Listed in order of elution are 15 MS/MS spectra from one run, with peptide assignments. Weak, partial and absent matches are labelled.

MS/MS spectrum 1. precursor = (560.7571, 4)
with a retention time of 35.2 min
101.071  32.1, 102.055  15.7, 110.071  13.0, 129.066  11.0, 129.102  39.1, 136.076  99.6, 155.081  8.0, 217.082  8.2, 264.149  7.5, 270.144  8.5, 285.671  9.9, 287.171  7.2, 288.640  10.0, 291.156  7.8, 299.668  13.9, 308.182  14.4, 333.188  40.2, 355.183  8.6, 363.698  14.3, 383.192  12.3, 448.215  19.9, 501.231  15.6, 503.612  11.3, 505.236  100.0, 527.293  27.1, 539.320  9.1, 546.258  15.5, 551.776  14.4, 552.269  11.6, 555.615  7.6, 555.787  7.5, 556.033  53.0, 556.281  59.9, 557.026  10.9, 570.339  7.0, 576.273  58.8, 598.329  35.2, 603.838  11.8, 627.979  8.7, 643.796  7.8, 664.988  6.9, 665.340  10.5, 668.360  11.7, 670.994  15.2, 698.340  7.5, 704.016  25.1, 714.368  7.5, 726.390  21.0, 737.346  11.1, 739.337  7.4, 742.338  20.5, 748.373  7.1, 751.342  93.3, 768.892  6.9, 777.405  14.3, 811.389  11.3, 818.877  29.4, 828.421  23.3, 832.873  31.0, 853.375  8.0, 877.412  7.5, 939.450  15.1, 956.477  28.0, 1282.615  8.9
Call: PGIDTHNQQHGTTGGYAGDTGR
Probability: 0.90
Chemical formula: C91H138N32O35
Calculated monoisotopic mass: 2239.0002 Da
Fragment matches:
y5: 505.236
immonium Y: 136.076
b15^2: 751.342
y6: 576.273
y3: 333.188
immonium Q: 101.071
b16^2: 832.873
b15-H2O^2: 742.338
y4: 448.215
b15^3: 501.231
immonium H: 110.071
b4: 383.192
internal AG: 129.066
y6^2: 288.640
internal DT: 217.082
b2: 155.081
y9: 853.375
b12^2: 643.796
y7: 739.337

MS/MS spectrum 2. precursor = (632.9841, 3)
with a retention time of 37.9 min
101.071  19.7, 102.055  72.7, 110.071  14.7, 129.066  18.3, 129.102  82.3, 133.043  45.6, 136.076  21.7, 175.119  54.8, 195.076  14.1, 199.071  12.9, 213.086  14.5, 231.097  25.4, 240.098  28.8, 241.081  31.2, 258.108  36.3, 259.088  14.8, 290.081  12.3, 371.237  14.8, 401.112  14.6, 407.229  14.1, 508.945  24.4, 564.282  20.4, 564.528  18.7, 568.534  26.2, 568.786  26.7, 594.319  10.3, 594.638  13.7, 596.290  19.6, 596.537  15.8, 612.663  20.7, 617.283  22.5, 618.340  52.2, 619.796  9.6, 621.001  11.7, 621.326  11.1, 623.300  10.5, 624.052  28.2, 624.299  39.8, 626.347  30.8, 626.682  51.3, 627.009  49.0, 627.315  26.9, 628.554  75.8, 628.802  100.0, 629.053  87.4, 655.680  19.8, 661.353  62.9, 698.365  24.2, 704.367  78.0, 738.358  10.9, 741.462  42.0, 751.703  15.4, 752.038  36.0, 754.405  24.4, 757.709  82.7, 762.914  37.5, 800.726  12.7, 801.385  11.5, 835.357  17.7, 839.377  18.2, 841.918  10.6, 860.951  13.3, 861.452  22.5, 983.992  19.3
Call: QQEQQQEEQPLEVRK
Probability: 0.55
Fragment matches:
y1-H2O: 129.102
immonium E: 102.055
y6: 741.462
b2-NH3: 240.098
precursor-NH3^3: 627.315
a1: 101.071
y6^2: 371.237

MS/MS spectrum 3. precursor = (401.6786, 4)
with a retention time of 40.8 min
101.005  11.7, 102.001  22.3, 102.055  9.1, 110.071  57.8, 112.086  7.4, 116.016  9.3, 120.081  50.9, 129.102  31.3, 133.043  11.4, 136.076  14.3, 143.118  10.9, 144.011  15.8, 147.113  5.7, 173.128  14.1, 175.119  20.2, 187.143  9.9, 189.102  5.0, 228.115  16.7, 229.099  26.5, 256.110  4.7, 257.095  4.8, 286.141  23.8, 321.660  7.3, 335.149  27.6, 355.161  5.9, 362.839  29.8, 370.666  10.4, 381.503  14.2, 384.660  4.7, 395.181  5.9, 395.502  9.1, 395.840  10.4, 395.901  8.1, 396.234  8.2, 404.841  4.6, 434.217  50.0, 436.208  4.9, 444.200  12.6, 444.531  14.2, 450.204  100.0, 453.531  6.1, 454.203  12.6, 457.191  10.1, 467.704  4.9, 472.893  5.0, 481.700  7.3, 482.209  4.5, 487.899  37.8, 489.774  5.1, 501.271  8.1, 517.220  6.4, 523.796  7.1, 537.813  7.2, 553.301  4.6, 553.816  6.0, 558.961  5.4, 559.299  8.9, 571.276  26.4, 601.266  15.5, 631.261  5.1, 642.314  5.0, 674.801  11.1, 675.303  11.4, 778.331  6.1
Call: none found

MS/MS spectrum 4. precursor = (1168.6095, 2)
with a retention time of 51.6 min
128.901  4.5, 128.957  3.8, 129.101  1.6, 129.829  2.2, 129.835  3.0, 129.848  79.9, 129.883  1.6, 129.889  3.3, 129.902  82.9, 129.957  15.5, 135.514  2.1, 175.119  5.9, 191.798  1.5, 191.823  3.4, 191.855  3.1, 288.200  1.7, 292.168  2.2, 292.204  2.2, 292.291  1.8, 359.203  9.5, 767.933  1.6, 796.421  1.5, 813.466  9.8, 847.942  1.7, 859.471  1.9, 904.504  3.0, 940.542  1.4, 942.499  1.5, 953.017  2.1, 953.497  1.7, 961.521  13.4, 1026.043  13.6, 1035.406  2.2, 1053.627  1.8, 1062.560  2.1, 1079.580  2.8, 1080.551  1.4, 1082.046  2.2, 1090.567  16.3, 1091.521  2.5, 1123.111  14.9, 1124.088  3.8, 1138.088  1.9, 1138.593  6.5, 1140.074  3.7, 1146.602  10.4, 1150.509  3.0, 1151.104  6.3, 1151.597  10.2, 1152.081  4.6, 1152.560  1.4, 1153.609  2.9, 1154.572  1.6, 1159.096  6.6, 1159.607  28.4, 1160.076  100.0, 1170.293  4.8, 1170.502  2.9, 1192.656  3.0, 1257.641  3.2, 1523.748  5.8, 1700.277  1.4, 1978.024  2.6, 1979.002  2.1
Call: GVEENIC(cam)TLKLHENIARPSR
Probability: 0.99
Chemical formula: C98H166N32O32S
Calculated monoisotopic mass: 2335.2067 Da
Fragment matches:
precursor-NH3^2: 1160.076
precursor-H2O^2: 1159.607
y18^2: 1090.567
y17^2: 1026.043
y16^2: 961.521
y7: 813.466
y3: 359.203
y1: 175.119
b13: 1523.748
b11: 1257.641
y15^2: 904.504
y10: 1192.656
y9: 1079.580
b17: 1978.024
y18-NH3^2: 1082.046
y16-NH3^2: 953.017
y9-NH3: 1062.560
a2: 129.101
y13^2: 767.933
y8: 942.499

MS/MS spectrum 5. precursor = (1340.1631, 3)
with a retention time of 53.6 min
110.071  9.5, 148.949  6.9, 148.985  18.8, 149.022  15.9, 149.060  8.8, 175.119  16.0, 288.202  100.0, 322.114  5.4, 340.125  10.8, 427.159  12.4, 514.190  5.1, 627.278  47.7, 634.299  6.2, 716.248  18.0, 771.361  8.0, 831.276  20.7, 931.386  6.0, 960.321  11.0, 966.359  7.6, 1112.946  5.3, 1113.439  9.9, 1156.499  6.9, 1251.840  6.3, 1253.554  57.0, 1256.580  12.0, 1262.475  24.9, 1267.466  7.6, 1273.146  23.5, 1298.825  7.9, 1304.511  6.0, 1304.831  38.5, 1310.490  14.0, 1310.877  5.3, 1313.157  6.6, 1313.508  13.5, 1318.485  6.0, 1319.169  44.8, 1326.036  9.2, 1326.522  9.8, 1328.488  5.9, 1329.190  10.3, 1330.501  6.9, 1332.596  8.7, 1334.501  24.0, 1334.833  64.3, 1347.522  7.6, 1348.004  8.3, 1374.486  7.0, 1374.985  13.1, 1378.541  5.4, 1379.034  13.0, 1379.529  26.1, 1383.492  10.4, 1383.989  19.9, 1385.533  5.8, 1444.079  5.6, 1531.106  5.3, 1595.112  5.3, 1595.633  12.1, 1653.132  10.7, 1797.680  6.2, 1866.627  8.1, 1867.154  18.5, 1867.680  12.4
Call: no reliable match

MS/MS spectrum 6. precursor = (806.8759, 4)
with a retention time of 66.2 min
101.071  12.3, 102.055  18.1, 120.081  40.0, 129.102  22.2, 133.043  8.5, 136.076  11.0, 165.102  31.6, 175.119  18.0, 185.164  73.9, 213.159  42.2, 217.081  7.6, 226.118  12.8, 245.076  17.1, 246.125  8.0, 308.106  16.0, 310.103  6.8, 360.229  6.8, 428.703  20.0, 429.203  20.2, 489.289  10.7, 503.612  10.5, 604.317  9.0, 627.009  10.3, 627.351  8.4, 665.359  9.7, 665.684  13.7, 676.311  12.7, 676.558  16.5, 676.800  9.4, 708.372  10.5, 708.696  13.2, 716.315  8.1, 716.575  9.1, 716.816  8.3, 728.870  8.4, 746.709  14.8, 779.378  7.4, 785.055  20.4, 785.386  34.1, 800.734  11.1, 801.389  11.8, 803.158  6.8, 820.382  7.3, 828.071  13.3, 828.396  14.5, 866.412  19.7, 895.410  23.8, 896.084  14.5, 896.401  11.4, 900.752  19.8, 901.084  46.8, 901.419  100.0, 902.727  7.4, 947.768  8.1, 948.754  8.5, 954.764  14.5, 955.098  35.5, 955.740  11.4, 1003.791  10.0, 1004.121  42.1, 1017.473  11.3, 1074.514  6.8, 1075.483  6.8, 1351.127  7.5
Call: LVFC(cam)TQQAEDDKC(cam)GDIGISIDHDDGTRR selected as M+3
Probability: 0.90
Chemical formula: C131H209N41O50S2
Calculated monoisotopic mass: 3220.4513 Da
Fragment matches:
y24^3: 901.419
a2: 185.164
b2: 213.159
y26^3 13C: 1004.121
immonium F: 120.081
y25^3 13C: 955.098
y14^2: 785.386
y7^2 13C: 429.203
y7^2: 428.703
immonium E: 102.055
y1: 175.119
y25^3: 954.764
immonium Q: 101.071
y4: 489.289
y26^3: 1003.791
y5: 604.317
immonium C(cam): 133.043
y25^4: 716.315
b3: 360.229

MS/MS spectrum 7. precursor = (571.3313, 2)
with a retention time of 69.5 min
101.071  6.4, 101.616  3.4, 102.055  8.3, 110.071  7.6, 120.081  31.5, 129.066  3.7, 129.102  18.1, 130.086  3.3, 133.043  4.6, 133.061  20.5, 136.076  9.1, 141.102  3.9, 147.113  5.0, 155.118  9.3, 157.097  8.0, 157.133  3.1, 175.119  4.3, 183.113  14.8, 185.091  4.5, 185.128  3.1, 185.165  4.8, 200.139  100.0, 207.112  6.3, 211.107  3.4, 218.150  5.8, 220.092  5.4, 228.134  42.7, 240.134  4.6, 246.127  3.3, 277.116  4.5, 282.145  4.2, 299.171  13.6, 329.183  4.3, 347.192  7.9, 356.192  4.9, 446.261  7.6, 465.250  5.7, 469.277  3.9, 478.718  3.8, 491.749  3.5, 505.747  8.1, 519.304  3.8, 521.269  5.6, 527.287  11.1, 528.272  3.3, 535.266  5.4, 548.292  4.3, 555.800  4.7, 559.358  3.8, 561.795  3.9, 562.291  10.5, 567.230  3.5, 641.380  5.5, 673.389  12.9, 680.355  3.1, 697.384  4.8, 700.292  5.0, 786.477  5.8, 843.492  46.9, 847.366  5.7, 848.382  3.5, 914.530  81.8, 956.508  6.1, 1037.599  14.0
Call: no peptide assigned

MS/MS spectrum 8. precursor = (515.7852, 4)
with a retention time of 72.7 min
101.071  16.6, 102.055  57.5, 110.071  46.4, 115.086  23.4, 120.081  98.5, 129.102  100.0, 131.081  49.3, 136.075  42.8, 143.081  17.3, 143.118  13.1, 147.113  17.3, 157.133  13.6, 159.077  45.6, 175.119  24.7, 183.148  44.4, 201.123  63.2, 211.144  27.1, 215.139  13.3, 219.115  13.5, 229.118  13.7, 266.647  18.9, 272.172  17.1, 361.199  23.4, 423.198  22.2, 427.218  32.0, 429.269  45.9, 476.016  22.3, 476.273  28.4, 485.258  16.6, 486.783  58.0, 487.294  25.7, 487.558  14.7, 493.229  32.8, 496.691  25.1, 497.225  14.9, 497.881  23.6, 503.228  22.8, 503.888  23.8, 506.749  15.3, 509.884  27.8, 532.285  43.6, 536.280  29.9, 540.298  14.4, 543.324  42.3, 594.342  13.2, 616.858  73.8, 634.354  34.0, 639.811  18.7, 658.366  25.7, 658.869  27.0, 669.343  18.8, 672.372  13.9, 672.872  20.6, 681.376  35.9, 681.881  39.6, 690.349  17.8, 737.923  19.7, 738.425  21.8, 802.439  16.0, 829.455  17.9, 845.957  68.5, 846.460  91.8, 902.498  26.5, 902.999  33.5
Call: ASPLSEIEFLDSRKPITR selected as M+1
Probability: 0.99
Chemical formula: C91H151N25O29
Calculated monoisotopic mass: 2058.1110 Da
Fragment matches:
immonium F: 120.081
y14^2 13C: 846.460
y10^2: 616.858
y14^2: 845.957
y8^2: 486.783
immonium E: 102.055
a2: 131.081
y7^2: 429.269
b2: 159.077
y9^2: 543.324
y11^2 13C: 681.881
y11^2: 681.376
y16^3: 634.354
y15^2 13C: 902.999
internal PLSE: 427.218
y15^2: 902.498
y1: 175.119
y16^4: 476.016
y12^2 13C: 738.425
y11-NH3^2: 672.872
y12^2: 737.923
internal PLSEIE: 669.343
y13^2: 802.439
internal PLSEI: 540.298
y11-H2O^2: 672.372

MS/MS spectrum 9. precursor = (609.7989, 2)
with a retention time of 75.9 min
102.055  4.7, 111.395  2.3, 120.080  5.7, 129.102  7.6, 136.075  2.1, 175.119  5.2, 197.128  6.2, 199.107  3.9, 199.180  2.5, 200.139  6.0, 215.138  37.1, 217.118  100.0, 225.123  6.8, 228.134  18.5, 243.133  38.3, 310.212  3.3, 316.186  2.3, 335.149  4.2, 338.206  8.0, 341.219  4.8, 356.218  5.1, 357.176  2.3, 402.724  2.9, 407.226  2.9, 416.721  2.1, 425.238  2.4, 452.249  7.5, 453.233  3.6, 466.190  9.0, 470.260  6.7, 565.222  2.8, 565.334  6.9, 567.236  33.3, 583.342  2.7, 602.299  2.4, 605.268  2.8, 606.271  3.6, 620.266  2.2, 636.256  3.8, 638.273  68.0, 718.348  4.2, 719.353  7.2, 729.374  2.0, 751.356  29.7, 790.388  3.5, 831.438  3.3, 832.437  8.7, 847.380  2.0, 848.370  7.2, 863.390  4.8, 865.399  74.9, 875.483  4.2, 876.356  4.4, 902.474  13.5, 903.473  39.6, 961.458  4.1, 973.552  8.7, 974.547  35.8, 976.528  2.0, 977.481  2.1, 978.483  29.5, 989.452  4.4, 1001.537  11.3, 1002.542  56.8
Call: ELINLAT(-h2o)M(ox)C(cam)R
Probability: 0.90
Chemical formula: C50H87N15O16S2
Calculated monoisotopic mass: 1217.5897 Da
Fragment matches:
b2: 243.133
a2: 215.138
b3-H2O: 338.206
b4-H2O: 452.249
b5-H2O: 565.334
b2-H2O: 225.123
b4: 470.260
y1: 175.119
b3: 356.218
y7: 863.390
a1: 102.055
y2: 335.149
y5: 636.256
b4-NH3: 453.233
y4: 565.222
b5: 583.342

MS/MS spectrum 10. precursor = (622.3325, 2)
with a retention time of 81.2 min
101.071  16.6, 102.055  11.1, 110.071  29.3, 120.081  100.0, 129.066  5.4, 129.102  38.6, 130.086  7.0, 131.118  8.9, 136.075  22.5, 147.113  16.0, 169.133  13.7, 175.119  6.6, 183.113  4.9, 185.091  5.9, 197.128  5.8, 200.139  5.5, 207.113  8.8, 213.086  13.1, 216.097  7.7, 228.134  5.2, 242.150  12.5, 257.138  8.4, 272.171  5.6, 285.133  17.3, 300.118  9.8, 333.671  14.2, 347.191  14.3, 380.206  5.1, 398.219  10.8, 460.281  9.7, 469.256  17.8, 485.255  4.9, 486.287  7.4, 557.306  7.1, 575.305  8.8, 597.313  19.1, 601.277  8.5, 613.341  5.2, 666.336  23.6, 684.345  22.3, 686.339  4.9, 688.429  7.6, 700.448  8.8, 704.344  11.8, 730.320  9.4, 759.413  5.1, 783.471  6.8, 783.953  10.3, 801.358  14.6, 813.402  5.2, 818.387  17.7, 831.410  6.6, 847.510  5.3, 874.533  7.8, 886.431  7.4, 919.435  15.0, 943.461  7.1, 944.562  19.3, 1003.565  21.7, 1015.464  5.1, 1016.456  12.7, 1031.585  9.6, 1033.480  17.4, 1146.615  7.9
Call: PDSPFTTIIPR
Probability: 0.85
Chemical formula: C57H90N14O17
Calculated monoisotopic mass: 1242.6608 Da
Fragment matches:
immonium F: 120.081
y8: 944.562
b2: 213.086
b3: 300.118
y9: 1031.585
y10: 1146.615
y1: 175.119
a2: 185.091
y2: 272.171
y7: 847.510

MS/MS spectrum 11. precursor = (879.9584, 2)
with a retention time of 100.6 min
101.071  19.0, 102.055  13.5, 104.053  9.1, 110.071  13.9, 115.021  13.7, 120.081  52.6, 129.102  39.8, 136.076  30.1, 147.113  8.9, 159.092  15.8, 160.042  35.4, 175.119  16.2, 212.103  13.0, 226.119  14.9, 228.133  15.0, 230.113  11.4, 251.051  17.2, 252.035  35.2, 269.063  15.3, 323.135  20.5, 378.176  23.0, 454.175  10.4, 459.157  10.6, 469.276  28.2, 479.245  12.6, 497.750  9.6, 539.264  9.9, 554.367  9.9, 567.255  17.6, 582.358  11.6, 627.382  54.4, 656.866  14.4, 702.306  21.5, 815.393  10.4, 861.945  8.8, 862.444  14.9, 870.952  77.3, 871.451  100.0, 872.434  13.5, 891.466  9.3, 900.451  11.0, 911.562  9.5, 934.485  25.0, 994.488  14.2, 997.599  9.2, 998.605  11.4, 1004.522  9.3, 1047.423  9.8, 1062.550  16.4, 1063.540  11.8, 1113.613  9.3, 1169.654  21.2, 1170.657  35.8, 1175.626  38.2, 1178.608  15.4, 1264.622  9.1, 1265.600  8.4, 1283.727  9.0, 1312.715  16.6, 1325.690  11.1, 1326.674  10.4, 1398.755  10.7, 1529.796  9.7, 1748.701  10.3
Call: QPNMILQGDAIVTSSGK
Probability: 0.85
Chemical formula: C74H127N21O26S
Calculated monoisotopic mass: 1757.8982 Da
Fragment matches:
precursor-NH3^2: 871.451
precursor-H2O^2: 870.952
y1-H2O: 129.102
y12: 1175.626
y10: 934.485
b3-NH3: 323.135
a1: 101.071
b5-NH3: 567.255
y11: 1062.550
b2: 226.119
y5: 479.245
b4-NH3: 454.175
immonium M: 104.053
y1: 147.113

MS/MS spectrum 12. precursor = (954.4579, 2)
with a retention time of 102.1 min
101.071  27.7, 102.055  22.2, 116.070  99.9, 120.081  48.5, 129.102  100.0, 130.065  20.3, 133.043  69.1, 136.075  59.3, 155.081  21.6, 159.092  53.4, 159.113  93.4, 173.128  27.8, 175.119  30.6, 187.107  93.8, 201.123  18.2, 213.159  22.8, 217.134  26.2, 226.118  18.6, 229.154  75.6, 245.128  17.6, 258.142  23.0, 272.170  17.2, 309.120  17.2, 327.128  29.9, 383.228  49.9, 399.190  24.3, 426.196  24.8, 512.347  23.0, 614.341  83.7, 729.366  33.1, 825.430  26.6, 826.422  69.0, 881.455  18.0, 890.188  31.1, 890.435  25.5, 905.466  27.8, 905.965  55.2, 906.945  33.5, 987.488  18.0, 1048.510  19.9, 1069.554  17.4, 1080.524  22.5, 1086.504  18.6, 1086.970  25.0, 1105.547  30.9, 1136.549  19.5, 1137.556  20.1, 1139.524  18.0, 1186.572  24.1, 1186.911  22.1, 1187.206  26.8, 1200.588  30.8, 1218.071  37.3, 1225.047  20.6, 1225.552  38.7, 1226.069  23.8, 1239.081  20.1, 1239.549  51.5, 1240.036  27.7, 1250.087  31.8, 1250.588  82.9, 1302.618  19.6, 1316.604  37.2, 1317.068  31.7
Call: GRRGGFSNGETGDEGRPR selected as M+3
Probability: 0.45
Could also be: GRRGGFSN(deam)GETGDEGRPR selected as M+2, 0.10
The 1 Da shift has two readings: isotope or deamidation.
Fragment matches (best match):
y5: 614.341
immonium F: 120.081
y6: 729.366
y1: 175.119
immonium E: 102.055
y2: 272.170

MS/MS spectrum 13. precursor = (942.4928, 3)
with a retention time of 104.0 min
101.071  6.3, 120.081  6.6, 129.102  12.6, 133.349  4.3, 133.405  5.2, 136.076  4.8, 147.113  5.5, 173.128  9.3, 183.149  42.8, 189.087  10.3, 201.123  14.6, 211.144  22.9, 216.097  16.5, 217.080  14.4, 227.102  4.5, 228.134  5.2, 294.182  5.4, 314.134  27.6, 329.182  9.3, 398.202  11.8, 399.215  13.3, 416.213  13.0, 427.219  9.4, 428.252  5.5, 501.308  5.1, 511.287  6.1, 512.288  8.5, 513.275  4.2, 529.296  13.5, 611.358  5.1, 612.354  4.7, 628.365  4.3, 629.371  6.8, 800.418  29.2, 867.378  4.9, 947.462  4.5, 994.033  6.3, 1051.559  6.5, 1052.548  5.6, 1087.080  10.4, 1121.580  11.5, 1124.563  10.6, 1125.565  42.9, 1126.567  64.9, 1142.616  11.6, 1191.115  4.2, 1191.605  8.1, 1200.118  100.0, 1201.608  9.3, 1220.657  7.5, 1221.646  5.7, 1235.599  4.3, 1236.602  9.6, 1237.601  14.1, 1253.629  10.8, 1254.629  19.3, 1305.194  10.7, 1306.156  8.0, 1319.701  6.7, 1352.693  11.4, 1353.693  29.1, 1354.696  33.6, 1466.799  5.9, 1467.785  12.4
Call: SEPIPEAN(deam)DEPVKVVVGNSLEDIVFK
Probability: 0.85
Chemical formula: C126H201N29O44
Calculated monoisotopic mass: 2824.4382 Da
Fragment matches:
y22^2: 1200.118
b3: 314.134
b2: 217.080
y1-H2O: 129.102
y10: 1121.580
y24^2: 1305.194
y20^2: 1087.080
a2: 189.087
b4: 427.219
y22-NH3^2: 1191.605
y11: 1220.657
y12: 1319.701
immonium F: 120.081
y19^2: 1051.559
y18^2: 994.033
y1: 147.113
y2: 294.182
y22-H2O^2: 1191.115

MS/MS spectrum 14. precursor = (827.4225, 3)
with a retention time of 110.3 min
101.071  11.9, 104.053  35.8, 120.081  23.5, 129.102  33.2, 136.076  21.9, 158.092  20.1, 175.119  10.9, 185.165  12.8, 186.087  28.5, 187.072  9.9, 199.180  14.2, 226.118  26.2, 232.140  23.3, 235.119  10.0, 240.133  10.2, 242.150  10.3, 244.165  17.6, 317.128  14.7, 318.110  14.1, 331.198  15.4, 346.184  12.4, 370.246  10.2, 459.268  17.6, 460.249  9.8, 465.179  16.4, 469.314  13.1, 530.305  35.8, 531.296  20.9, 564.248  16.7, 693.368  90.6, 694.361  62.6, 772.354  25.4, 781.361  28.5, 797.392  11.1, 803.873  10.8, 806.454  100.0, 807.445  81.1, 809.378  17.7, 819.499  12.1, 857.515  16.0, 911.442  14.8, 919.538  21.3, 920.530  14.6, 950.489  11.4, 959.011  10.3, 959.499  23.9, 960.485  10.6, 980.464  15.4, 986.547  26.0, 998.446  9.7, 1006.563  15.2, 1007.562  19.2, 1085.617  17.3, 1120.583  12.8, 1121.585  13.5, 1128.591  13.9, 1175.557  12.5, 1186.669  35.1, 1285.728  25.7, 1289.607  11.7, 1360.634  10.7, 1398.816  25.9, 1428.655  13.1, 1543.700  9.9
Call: N(deam)AMFVPHYTLNANSIIYALNGR
Probability: 0.98
Chemical formula: C112H170N30O32S
Calculated monoisotopic mass: 2479.2318 Da
Fragment matches:
y7: 806.454
y6: 693.368
y5: 530.305
immonium M: 104.053
internal NA: 186.087
b14^2: 781.361
b14-H2O^2: 772.354
immonium F: 120.081
y2: 232.140
immonium Y: 136.076
y8: 919.538
y1-NH3: 158.092
y9 13C: 1007.562
y4: 459.268
b5: 564.248
b4: 465.179
y9: 1006.563
b3: 318.110
b10: 1175.557
y3: 346.184
b11: 1289.607
y17-NH3^2: 950.489
y1: 175.119
b12: 1360.634
y17^2: 959.011
internal PH: 235.119
b2: 187.072
b14-H2O: 1543.700

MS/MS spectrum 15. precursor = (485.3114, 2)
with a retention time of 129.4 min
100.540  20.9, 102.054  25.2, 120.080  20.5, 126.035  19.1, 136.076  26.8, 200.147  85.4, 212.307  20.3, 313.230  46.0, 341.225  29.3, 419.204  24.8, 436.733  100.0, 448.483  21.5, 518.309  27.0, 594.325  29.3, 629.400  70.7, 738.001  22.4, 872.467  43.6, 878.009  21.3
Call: none found

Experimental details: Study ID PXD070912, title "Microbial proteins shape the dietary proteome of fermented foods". Experimental condition: material: tempeh; extract: SDS lysate, S-Trap tryptic peptides. The sample was digested using trypsin. Recorded with HCD fragmentation (instrument: Orbitrap Exploris 480).